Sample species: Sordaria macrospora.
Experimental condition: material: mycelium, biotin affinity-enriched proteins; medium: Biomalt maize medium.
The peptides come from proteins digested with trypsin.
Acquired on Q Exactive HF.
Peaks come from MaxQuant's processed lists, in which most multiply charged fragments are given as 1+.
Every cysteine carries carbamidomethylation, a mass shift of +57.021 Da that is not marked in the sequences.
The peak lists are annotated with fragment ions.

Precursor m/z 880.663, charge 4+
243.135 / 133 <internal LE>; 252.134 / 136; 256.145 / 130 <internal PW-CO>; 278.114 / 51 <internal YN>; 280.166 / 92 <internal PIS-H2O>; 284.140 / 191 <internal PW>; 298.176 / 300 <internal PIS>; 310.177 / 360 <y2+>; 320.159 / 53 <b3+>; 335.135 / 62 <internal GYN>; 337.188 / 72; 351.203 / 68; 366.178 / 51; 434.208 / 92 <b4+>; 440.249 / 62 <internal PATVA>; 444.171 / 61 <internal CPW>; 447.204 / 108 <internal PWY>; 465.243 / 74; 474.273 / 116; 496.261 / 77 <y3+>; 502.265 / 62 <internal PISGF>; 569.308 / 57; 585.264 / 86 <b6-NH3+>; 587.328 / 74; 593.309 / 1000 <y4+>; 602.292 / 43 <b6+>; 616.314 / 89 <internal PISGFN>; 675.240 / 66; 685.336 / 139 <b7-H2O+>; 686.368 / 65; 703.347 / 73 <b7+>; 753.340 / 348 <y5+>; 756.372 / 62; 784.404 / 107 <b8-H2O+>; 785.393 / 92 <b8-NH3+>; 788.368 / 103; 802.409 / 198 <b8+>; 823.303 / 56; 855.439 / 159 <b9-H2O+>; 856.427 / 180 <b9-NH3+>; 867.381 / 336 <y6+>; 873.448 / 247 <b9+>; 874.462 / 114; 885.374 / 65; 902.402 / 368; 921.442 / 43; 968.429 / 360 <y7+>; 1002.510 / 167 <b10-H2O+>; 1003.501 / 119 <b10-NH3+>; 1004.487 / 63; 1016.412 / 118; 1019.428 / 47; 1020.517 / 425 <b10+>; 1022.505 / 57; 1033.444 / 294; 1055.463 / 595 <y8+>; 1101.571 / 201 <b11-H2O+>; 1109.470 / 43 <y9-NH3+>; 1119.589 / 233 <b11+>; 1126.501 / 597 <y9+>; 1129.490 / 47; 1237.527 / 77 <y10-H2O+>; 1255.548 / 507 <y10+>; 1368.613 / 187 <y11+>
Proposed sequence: VGYNPATVAFVPISGFNGDNMLEASTNCPWYK
Probability correct: 0.99
Modified residues: only the fixed ones; Chemical formula: C159H231N39O48S2; Intensity explained: 79%; Bond coverage: 18 of 31; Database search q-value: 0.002; Source protein: Elongation factor 1-alpha (TEF, Q09069); Measured neutral mass: 3518.623 Da; Order taken from the database: V1-Y3, P5-A6, P12-M21, Y31-K32